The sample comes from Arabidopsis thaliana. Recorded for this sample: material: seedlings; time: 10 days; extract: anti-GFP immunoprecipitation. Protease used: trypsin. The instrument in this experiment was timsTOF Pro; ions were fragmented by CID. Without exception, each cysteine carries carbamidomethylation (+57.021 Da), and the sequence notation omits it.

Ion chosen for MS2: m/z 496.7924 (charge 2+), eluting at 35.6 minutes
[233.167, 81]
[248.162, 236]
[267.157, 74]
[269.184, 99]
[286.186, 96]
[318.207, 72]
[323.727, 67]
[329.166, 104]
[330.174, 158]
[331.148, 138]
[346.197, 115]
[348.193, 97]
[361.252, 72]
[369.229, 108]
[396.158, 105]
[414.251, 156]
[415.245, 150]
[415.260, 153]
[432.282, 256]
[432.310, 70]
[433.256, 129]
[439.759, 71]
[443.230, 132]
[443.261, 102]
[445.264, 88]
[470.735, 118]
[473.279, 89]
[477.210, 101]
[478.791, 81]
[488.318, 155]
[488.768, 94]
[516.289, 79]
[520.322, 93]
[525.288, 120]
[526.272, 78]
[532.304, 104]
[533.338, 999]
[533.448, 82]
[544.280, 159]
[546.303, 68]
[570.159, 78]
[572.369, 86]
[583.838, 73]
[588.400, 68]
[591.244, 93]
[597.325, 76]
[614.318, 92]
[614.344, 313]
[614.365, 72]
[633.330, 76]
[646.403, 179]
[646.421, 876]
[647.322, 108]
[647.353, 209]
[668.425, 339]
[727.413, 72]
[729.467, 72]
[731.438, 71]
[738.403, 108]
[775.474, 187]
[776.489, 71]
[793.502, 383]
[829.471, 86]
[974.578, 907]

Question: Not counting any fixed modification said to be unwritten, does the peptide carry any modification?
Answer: The answer is no.

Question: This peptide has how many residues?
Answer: Residue count: 9.

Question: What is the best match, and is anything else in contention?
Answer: QAFITAITK
Chance of being right: 99%
Also possible: none in contention

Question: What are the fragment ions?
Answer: 248.16 = y2, 329.17 = b3-H2O, 361.25 = y3, 415.26 = y4-NH3, 432.28 = y4, 443.23 = b4-NH3, 533.34 = y5, 544.28 = b5-NH3, 614.32 = b6-H2O, 646.42 = y6, 727.41 = b7-H2O, 775.47 = y7-H2O, 793.50 = y7, 829.47 = b8-NH3

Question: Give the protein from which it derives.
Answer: Peroxidase 45 (PER45, Q96522), residues 295 to 303.